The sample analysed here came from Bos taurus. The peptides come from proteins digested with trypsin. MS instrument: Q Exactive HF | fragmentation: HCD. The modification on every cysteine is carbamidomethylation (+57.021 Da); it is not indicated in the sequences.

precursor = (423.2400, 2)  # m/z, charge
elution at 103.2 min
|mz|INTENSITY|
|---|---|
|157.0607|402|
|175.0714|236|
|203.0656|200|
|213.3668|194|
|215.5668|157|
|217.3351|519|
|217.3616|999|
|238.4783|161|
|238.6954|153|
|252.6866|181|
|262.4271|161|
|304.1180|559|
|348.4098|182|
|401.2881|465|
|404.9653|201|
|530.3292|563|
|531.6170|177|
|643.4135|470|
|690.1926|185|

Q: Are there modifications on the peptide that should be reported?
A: No, there is none to report.

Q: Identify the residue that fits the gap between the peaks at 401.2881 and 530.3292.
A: It works out to 129.0411, which fits glutamate (E) (residue mass 129.0426).

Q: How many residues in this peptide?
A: Its length is 7 residues.

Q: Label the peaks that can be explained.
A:
| m/z | ion |
|---|---|
| 175.07 | a2 |
| 203.07 | b2 |
| 401.29 | y3 |
| 530.33 | y4 |
| 643.41 | y5 |

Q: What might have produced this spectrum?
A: SDLELLR
Chance of being right: 95%
Next best: n/a

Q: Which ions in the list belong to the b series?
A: b2.